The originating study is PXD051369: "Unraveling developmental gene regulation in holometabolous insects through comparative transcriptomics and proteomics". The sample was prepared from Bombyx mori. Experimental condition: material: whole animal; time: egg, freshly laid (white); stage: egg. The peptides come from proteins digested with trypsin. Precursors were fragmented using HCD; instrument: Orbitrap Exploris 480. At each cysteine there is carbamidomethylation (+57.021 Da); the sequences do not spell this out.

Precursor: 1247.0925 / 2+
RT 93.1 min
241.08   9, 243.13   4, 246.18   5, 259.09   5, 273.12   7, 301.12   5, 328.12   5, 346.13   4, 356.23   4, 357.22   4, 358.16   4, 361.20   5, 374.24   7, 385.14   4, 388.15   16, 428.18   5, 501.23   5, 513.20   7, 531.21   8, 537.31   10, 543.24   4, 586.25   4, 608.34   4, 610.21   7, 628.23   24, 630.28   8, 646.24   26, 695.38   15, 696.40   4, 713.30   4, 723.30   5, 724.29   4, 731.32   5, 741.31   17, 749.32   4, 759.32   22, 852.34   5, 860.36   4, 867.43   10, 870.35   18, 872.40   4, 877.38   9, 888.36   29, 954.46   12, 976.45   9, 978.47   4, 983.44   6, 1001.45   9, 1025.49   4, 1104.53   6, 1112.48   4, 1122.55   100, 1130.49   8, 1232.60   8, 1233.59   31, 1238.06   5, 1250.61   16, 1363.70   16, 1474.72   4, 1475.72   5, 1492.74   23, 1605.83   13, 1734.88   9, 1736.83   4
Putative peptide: (ac)-SESGQDLEIEIQPASGDSAYQVK
Probability: 0.90
Mods: acetylation on the N-terminus
Elemental formula: C105H165N27O43
Theoretical neutral mass: 2492.1555 Da
Matched intensity: 84%
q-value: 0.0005
Precursor neutral mass: 2492.170 Da
Labelled peaks:
241.08   9 <b2-H2O+>, 243.13   4 <int(LE)>, 246.18   5 <y2+>, 259.09   5 <b2+>, 273.12   7 <int(SGQ)>, 301.12   5 <int(GQD)>, 328.12   5 <b3-H2O+>, 346.13   4 <b3+>, 356.23   4 <y3-H2O+>, 357.22   4 <y3-NH3+>, 358.16   4 <int(DLE)>, 361.20   5 <?>, 374.24   7 <y3+>, 385.14   4 <b4-H2O+>, 388.15   16 <int(SGQD)>, 428.18   5 <int(PASGD)>, 501.23   5 <?>, 513.20   7 <b5-H2O+>, 531.21   8 <b5+>, 537.31   10 <y4+>, 543.24   4 <?>, 586.25   4 <?>, 608.34   4 <y5+>, 610.21   7 <?>, 628.23   24 <b6-H2O+>, 630.28   8 <?>, 646.24   26 <b6+>, 695.38   15 <y6+>, 696.40   4 <?>, 713.30   4 <?>, 723.30   5 <?>, 724.29   4 <?>, 731.32   5 <?>, 741.31   17 <b7-H2O+>, 749.32   4 <?>, 759.32   22 <b7+>, 852.34   5 <?>, 860.36   4 <?>, 867.43   10 <y8+>, 870.35   18 <b8-H2O+>, 872.40   4 <?>, 877.38   9 <?>, 888.36   29 <b8+>, 954.46   12 <y9+>, 976.45   9 <?>, 978.47   4 <?>, 983.44   6 <b9-H2O+>, 1001.45   9 <b9+>, 1025.49   4 <y10+>, 1104.53   6 <y11-H2O+>, 1112.48   4 <b10-H2O+>, 1122.55   100 <y11+>, 1130.49   8 <b10+>, 1232.60   8 <y12-H2O+>, 1233.59   31 <y12-NH3+>, 1238.06   5 <?>, 1250.61   16 <y12+>, 1363.70   16 <y13+>, 1474.72   4 <y14-H2O+>, 1475.72   5 <y14-NH3+>, 1492.74   23 <y14+>, 1605.83   13 <y15+>, 1734.88   9 <y16+>, 1736.83   4 <?>